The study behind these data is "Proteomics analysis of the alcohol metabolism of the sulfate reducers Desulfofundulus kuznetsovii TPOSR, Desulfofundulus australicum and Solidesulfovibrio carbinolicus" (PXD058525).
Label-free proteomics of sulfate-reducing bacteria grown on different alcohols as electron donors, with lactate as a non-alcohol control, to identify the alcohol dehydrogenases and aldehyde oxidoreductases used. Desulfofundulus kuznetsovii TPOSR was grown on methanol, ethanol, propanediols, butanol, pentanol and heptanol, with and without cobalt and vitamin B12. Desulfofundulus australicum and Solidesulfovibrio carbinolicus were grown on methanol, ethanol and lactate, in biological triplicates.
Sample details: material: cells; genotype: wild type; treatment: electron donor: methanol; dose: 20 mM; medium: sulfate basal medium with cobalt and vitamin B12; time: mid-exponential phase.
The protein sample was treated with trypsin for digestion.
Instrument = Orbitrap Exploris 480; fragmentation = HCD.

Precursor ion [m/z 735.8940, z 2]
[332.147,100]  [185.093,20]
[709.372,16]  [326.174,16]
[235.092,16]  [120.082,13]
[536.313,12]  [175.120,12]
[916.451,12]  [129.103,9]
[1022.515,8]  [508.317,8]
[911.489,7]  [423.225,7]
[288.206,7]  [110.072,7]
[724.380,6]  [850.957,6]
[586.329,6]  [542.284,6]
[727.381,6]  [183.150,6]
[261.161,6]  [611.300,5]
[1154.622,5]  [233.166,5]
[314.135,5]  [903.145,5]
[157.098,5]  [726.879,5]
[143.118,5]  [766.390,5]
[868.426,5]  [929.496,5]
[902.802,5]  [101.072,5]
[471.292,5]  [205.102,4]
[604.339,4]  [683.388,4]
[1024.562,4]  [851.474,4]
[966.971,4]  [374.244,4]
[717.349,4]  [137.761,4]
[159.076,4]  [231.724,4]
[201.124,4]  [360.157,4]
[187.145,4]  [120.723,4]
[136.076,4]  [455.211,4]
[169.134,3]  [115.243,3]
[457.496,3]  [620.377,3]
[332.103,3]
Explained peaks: y2 +SE = 235.092 | y3 +P = 332.147 | y5 +PI = 542.284 | b2 +FL = 261.161 | b3 +L = 374.244 | b5 +TE = 604.339 | b8 +PVE = 929.496 | y3-H2O = 314.135 | b5-H2O = 586.329 | b6-H2O = 683.388 | b8-H2O = 911.489 | a2 = 233.166 | p-H2O++ = 726.879 | p-NH3++ = 727.381 | PS-CO internal = 157.098 | PS internal = 185.093 | EPV internal = 326.174 | PVEP internal = 423.225 | PVEPI internal = 536.313 | immonium F = 120.082
Leading candidate: FLLTEPVEPIPSE [confident, 99%]
Calculated monoisotopic mass: 1469.7654 Da
Intensity explained: 54%
Bond coverage: 6 of 12
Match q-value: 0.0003
Measured neutral mass: 1469.773 Da